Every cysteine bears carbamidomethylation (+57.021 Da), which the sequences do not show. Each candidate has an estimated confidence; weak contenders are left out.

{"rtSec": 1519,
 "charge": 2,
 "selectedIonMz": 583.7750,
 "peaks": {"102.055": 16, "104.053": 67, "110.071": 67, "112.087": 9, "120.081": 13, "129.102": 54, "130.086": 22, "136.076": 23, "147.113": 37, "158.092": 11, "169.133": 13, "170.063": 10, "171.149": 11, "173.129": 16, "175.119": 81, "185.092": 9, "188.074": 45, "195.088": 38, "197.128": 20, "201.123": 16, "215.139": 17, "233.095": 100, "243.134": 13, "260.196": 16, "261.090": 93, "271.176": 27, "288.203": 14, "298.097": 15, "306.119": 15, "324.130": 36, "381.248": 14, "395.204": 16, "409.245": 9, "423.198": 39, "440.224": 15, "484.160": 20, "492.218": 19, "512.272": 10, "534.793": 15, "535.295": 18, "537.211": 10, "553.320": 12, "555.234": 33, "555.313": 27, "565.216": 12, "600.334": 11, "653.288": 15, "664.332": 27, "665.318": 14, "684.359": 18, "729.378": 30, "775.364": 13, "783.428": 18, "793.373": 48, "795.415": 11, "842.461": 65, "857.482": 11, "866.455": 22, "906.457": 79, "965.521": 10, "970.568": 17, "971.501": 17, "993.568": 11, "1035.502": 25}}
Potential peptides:
1) MELQ[+0.9840]EM[+15.9949]QLK, uncertain, 50%
2) MEIQ[+0.9840]EM[+15.9949]QLK, uncertain, 50%
The sequence fits with Ile and with Leu.
Annotated peaks under the best match:
147.11,y1
260.20,y2
535.30,y4
664.33,y5
793.37,y6
906.46,y7
1035.50,y8
261.09,b2
129.10,y1-18
130.09,y1-17
600.33,y5-64
729.38,y6-64
775.36,y6-18
842.46,y7-64
971.50,y8-64
233.10,a2
102.06,imm. E
104.05,imm. M

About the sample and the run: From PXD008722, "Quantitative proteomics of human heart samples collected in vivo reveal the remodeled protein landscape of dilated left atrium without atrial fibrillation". organism=Homo sapiens. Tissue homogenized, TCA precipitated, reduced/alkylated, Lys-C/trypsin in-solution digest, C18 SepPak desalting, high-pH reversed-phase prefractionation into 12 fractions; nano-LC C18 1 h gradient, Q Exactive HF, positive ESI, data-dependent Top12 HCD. Recorded for this sample: material: right atrium biopsy; clinical group: mitral valve regurgitation; fraction: 9. Proteins were subjected to digestion with trypsin. Fragmentation by HCD.